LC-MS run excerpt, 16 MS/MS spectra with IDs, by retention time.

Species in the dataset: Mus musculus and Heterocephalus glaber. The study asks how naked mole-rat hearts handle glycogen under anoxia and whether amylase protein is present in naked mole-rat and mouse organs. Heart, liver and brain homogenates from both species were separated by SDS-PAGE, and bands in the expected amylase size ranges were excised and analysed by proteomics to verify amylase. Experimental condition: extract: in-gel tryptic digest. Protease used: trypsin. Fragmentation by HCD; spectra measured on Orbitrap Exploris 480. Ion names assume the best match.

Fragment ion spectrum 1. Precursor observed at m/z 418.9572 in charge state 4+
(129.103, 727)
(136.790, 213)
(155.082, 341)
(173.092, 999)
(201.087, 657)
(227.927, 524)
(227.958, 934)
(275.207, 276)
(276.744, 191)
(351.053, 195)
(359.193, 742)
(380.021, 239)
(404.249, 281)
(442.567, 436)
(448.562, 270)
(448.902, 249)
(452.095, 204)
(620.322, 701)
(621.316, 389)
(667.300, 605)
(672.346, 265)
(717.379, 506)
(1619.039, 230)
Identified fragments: 129.10 = y1-H2O | 173.09 = a2 | 201.09 = b2 | 275.21 = y2 | 359.19 = y6++ | 404.25 = y3 | 448.56 = y13+++ | 620.32 = y5 | 672.35 = y13++ | 717.38 = y6
Potential peptides:
  AEEPSKAGDAPSEEKK | 90%
Explained intensity: 53%
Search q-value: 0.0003
From protein: Neuromodulin (Gap43, P06837)
Protein positions: 99-114

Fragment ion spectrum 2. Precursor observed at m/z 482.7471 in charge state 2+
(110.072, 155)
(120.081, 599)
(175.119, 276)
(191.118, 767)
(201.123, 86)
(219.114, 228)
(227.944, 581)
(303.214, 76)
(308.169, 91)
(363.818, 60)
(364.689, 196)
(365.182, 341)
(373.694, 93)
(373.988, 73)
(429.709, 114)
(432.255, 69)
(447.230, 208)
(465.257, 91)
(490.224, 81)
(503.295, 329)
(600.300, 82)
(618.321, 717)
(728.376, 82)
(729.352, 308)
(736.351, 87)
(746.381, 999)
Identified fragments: 120.08 = imm. F | 191.12 = a2 | 219.11 = b2 | 303.21 = y2 | 364.69 = y6-H2O++ | 365.18 = y6-NH3++ | 373.69 = y6++ | 432.26 = y3 | 447.23 = y7++ | 503.30 = y4 | 618.32 = y5 | 728.38 = y6-H2O | 729.35 = y6-NH3 | 746.38 = y6
Potential peptides:
  AFQDAERK | 99%
Explained intensity: 74%
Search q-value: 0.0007

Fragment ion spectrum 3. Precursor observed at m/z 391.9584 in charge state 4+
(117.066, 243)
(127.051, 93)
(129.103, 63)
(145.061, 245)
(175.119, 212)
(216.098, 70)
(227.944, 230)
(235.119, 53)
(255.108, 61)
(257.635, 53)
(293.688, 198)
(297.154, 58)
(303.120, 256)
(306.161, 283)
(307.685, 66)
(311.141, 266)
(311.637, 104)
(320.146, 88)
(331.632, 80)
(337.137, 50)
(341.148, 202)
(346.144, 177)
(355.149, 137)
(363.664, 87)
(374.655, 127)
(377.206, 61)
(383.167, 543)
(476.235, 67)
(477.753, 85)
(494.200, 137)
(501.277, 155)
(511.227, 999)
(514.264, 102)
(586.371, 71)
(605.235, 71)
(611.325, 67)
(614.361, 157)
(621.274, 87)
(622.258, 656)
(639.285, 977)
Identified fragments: 129.10 = y1-H2O | 257.64 = y4++ | 297.15 = y5-H2O++ | 306.16 = y5++ | 307.69 = b5++ | 377.21 = y3 | 476.24 = y8++ | 477.75 = b8++ | 501.28 = b4 | 514.26 = y4 | 586.37 = a5 | 611.33 = y5 | 614.36 = b5
Potential peptides:
  RKSELPQDPHTEK | 90%
Explained intensity: 17%
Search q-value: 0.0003
From protein: Serine/threonine-protein phosphatase 2A 56 kDa regulatory subunit gamma isoform (Ppp2r5c, Q60996)
Protein positions: 495-507

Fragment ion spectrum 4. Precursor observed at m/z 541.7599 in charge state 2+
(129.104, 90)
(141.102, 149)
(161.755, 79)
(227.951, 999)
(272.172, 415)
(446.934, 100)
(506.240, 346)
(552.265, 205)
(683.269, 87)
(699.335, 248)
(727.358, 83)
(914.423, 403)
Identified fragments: 141.10 = a2 | 506.24 = y10++ | 552.27 = y6 | 699.34 = y7 | 914.42 = y9
Potential peptides:
  APSQFSSSGSK | 90%
Explained intensity: 42%
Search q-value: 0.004
From protein: Interactor protein for cytohesin exchange factors 1 (Ipcef1, Q5DU31)
Protein positions: 179-189

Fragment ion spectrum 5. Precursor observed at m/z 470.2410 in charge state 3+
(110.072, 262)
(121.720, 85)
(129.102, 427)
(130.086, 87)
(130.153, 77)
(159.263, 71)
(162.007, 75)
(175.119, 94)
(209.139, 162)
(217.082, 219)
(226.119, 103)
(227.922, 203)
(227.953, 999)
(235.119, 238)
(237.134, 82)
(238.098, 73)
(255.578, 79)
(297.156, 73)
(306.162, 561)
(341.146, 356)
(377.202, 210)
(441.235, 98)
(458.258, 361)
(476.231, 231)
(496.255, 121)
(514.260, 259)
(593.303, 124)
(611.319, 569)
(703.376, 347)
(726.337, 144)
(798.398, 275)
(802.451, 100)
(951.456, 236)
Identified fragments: 110.07 = imm. H | 129.10 = y1-H2O | 130.09 = y1-NH3 | 217.08 = internal SE | 226.12 = internal PQ | 235.12 = internal PH | 297.16 = y5-H2O++ | 306.16 = y5++ | 341.15 = internal PQD | 377.20 = y3 | 441.24 = b4-NH3 | 458.26 = b4 | 476.23 = y8++ | 496.26 = y4-H2O | 514.26 = y4 | 593.30 = y5-H2O | 611.32 = y5 | 726.34 = y6 | 798.40 = b7 | 951.46 = y8
Potential peptides:
  KSELPQDPHTEK | 90%
Explained intensity: 67%
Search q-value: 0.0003
From protein: Serine/threonine-protein phosphatase 2A 56 kDa regulatory subunit gamma isoform (Ppp2r5c, Q60996)
Protein positions: 496-507

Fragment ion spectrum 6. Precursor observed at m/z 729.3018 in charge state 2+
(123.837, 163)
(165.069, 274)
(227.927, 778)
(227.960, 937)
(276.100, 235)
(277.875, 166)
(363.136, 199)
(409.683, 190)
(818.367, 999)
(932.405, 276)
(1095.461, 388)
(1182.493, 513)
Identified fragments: 276.10 = b2 | 363.14 = b3 | 409.68 = y8++ | 818.37 = y8 | 932.41 = y9 | 1095.46 = y10 | 1182.49 = y11
Potential peptides:
  M(+15.99)QSYNPEGESSGR | 90%
Explained intensity: 55%
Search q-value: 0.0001
From protein: DNA-directed RNA polymerase II subunit GRINL1A (Polr2m, Q6P6I6)
Protein positions: 338-350

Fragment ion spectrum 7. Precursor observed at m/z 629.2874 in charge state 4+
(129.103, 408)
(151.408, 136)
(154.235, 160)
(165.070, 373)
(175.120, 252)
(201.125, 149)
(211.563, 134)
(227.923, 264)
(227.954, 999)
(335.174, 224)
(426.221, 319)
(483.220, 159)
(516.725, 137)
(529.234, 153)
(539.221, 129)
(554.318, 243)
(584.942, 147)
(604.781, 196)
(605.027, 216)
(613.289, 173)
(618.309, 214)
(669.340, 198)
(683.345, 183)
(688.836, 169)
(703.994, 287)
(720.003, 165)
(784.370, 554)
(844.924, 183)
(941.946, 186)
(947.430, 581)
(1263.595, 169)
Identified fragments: 175.12 = y1 | 335.17 = y5++ | 426.22 = y3 | 554.32 = y4 | 584.94 = y14+++ | 613.29 = parent-CH4SO++++ | 669.34 = y5 | 688.84 = y11++ | 703.99 = y17+++ | 784.37 = y6 | 947.43 = y7
Potential peptides:
  M(+15.99)QEDIEM(+15.99)TKTQSIYDDKNHR | 90%
Explained intensity: 40%
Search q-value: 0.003

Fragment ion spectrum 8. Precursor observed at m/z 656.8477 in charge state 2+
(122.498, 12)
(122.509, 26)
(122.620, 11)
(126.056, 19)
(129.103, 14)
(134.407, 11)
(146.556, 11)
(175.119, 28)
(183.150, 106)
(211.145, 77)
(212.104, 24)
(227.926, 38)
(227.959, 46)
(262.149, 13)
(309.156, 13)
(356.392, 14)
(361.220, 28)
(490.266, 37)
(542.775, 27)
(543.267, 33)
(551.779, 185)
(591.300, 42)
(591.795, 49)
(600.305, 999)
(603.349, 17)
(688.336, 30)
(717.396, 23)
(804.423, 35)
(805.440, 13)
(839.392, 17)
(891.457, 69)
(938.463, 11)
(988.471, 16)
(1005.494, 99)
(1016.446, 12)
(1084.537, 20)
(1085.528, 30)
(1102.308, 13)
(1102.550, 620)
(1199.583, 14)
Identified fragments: 175.12 = y1 | 183.15 = a2 | 211.15 = b2 | 212.10 = internal PN | 262.15 = y2 | 309.16 = internal PPN | 361.22 = y3 | 490.27 = y4 | 542.78 = y10-H2O++ | 543.27 = y10-NH3++ | 551.78 = y10++ | 591.30 = y11-H2O++ | 591.80 = y11-NH3++ | 600.31 = y11++ | 603.35 = y5 | 717.40 = y6 | 804.42 = y7 | 891.46 = y8 | 988.47 = y9-NH3 | 1005.49 = y9 | 1084.54 = y10-H2O | 1085.53 = y10-NH3 | 1102.55 = y10
Potential peptides:
  IPPNSSNLEVSR | 99%
Explained intensity: 89%
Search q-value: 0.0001
From protein: Ermin (Ermn, Q5EBJ4)
Protein positions: 118-129

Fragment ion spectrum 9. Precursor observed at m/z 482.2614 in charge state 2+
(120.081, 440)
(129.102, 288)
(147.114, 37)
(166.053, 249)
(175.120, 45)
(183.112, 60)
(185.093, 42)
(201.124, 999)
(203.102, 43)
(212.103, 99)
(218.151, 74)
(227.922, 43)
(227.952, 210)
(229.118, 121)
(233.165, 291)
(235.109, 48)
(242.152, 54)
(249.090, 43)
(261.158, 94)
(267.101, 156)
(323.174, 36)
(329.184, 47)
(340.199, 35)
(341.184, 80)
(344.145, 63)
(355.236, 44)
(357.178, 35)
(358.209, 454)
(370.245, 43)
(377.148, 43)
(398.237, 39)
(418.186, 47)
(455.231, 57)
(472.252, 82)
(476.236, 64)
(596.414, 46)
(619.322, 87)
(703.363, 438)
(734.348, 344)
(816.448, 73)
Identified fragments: 120.08 = imm. F | 129.10 = y1-H2O | 147.11 = y1 | 201.12 = y2-NH3 | 218.15 = y2 | 233.17 = a2 | 242.15 = internal LGA | 261.16 = b2 | 329.18 = y3-H2O | 357.18 = internal GAVE | 476.24 = y4 | 703.36 = y7 | 816.45 = y8
Potential peptides:
  FLGAVEEAK | 99%
Explained intensity: 52%
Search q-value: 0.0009
From protein: Alpha-aminoadipic semialdehyde dehydrogenase (ALDH7A1, G5BHU2)
Protein positions: 381-389
Looks chimeric with: DLDFNPNK, charge 2, m/z 481.74; its peaks: 229.12 = b2 | 344.15 = b3 | 358.21 = y3 | 472.25 = y4 | 619.32 = y5 | 734.35 = y6

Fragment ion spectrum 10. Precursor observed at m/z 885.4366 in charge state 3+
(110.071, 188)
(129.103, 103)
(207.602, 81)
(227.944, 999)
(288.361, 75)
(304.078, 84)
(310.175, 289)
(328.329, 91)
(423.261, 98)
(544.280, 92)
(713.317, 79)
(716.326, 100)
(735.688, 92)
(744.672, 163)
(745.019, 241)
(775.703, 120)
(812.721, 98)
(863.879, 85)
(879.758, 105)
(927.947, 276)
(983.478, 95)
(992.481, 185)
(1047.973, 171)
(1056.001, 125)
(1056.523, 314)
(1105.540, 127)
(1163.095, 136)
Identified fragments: 110.07 = imm. H | 129.10 = y1-H2O | 310.18 = y2 | 423.26 = y3 | 544.28 = b5 | 879.76 = parent-NH3+++ | 983.48 = b17++ | 1047.97 = b18++ | 1056.00 = y17++ | 1105.54 = y18++
Potential peptides:
  TTQNVKEPGRYTFEDAQEHIYK | 90%
Explained intensity: 30%
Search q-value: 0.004

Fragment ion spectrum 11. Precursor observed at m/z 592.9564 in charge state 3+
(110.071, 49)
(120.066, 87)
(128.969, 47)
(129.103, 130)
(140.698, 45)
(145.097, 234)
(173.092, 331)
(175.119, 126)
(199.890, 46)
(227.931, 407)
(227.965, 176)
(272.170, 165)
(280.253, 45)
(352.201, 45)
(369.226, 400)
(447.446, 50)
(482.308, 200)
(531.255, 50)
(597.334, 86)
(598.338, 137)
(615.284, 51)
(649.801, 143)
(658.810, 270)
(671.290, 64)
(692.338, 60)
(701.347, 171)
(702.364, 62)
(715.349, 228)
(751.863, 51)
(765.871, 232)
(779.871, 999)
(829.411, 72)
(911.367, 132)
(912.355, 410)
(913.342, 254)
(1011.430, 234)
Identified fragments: 120.07 = y1 | 615.28 = b11++ | 649.80 = b12-H2O++ | 658.81 = b12++ | 715.35 = b13++ | 779.87 = b14++ | 829.41 = b15++
Potential peptides:
  SRAEC(+57.02)DRVSPASLEVT | 90%
Explained intensity: 29%
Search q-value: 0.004

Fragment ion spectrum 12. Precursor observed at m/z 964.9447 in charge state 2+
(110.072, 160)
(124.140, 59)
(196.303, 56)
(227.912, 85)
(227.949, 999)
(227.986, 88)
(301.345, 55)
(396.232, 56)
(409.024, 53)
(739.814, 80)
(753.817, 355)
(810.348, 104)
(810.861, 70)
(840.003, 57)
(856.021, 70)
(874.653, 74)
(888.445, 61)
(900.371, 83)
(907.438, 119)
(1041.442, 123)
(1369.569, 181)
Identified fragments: 110.07 = imm. H | 753.82 = b13++ | 810.35 = b14++ | 888.45 = y7 | 907.44 = y15++ | 1041.44 = b9 | 1369.57 = b12
Potential peptides:
  DGGRYTFEDAQEHIYK | 90%
Explained intensity: 37%
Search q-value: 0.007

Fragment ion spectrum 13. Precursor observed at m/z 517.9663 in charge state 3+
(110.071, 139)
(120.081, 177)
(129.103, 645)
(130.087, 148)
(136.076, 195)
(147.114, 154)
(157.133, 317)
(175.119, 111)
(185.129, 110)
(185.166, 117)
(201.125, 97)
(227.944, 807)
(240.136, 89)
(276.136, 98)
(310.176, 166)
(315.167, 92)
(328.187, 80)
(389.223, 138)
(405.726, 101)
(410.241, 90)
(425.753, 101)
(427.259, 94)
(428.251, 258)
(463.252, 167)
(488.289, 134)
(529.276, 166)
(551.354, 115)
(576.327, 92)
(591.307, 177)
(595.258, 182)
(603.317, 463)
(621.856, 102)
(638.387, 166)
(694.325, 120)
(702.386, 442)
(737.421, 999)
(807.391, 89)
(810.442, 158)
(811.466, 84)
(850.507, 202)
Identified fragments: 129.10 = y1-H2O | 130.09 = y1-NH3 | 136.08 = imm. Y | 147.11 = y1 | 276.14 = b2 | 310.18 = y2 | 315.17 = internal GEK | 328.19 = internal IVD | 389.22 = b3 | 425.75 = y7++ | 428.25 = internal IGEK | 488.29 = b4 | 551.35 = y4 | 603.32 = b5 | 621.86 = b11++ | 638.39 = b6-CH4SO | 702.39 = b6 | 737.42 = y6 | 850.51 = y7
Potential peptides:
  M(+15.99)KIVDVIGEKIYK | 99%
Explained intensity: 57%
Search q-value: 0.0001
From protein: cAMP-dependent protein kinase type II-alpha regulatory subunit (Prkar2a, P12367)
Protein positions: 268-280

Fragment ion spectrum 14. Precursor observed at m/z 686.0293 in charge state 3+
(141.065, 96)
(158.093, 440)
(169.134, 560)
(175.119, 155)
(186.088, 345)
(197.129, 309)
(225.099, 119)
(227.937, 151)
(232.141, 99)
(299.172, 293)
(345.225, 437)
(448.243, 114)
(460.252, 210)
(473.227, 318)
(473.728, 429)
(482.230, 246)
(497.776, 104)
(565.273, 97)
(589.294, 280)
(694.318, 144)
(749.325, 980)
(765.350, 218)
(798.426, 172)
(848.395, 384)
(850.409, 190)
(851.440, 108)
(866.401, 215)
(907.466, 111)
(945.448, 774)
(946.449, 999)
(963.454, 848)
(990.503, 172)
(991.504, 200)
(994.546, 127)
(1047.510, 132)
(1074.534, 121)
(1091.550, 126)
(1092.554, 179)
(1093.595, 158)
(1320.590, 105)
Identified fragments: 158.09 = y1-NH3 | 169.13 = internal PV-CO | 175.12 = y1 | 197.13 = internal PV | 448.24 = b9++ | 473.23 = y8-H2O++ | 482.23 = y8++ | 497.78 = b10++ | 565.27 = y4 | 694.32 = y5 | 765.35 = y6 | 798.43 = b8 | 848.40 = y7-H2O | 866.40 = y7 | 945.45 = y8-H2O | 963.45 = y8 | 994.55 = b10
Potential peptides:
  FGKHGGTIPVVPTAEFQDR | 99%
Explained intensity: 46%
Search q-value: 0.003
From protein: Glutamate dehydrogenase 1, mitochondrial (Glud1, P26443)
Protein positions: 478-496
Looks chimeric with: NALVSHLDGTTPVC(+57.02)EDIGR, charge 3, m/z 685.34; its peaks: 186.09 = b2 | 232.14 = y2 | 299.17 = b3 | 345.23 = y3 | 460.25 = y4 | 589.29 = y5 | 749.33 = y6 | 907.47 = b9

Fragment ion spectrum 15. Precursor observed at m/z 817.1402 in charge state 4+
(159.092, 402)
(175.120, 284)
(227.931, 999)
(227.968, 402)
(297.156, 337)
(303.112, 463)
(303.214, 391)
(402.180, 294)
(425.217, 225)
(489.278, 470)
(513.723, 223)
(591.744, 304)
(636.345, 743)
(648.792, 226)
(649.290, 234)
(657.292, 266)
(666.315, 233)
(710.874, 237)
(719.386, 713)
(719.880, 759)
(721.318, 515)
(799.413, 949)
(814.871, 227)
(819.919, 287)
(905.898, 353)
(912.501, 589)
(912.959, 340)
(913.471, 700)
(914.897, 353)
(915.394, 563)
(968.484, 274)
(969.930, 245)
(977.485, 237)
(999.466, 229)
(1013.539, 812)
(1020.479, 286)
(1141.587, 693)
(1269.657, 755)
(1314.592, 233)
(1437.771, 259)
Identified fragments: 159.09 = imm. W | 175.12 = y1 | 297.16 = internal PAQ | 303.21 = y2 | 402.18 = internal QWS | 425.22 = internal PAQQ | 489.28 = y4 | 513.72 = b8++ | 591.74 = b10-H2O++ | 636.35 = y5 | 648.79 = b11-NH3++ | 649.29 = b11-NH3++ isotope | 657.29 = b11++ | 710.87 = y12-NH3++ | 719.39 = y12++ | 721.32 = b12++ | 799.41 = y6 | 819.92 = y14++ | 905.90 = b15-H2O++ | 912.50 = y7 | 912.96 = y15++ | 914.90 = b15++ | 915.39 = b15++ isotope | 968.48 = y16-NH3++ | 1013.54 = y8 | 1141.59 = y9 | 1269.66 = y10 | 1437.77 = y12
Potential peptides:
  C(+57.02)QVKDHEESSLQWSNPAQQTLYFGEKR | 99%
Explained intensity: 71%
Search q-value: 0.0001
From protein: Cell adhesion molecule 3 (CADM3, G5BWN0)
Protein positions: 82-108

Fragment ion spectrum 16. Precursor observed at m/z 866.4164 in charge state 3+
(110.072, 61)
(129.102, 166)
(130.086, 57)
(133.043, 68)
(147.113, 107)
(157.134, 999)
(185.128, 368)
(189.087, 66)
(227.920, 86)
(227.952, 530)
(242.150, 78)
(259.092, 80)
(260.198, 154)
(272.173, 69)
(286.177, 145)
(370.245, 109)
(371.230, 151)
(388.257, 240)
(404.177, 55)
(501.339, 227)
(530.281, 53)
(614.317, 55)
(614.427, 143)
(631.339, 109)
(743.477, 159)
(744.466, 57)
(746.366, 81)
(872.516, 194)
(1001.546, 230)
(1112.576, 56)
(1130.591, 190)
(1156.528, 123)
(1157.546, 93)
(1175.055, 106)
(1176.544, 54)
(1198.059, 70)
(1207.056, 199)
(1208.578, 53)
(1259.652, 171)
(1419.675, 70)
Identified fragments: 129.10 = y1-H2O | 130.09 = y1-NH3 | 133.04 = imm. C(cam) | 147.11 = y1 | 157.13 = a2 | 185.13 = b2 | 189.09 = internal TS | 242.15 = internal LQ | 259.09 = internal EE | 260.20 = y2 | 286.18 = b3 | 370.25 = y3-H2O | 371.23 = y3-NH3 | 388.26 = y3 | 404.18 = internal TSNT | 501.34 = y4 | 614.43 = y5 | 743.48 = y6 | 872.52 = y7 | 1001.55 = y8 | 1112.58 = y9-H2O | 1130.59 = y9 | 1156.53 = y19++ | 1198.06 = y20-H2O++ | 1207.06 = y20++ | 1259.65 = y10 | 1419.68 = y11
Potential peptides:
  AITSNTKVDM(+15.99)TC(+57.02)EEEEELLQLK | 99%
Explained intensity: 77%
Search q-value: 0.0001
From protein: Peptidyl-prolyl cis-trans isomerase FKBP8 (Fkbp8, O35465)
Protein positions: 240-261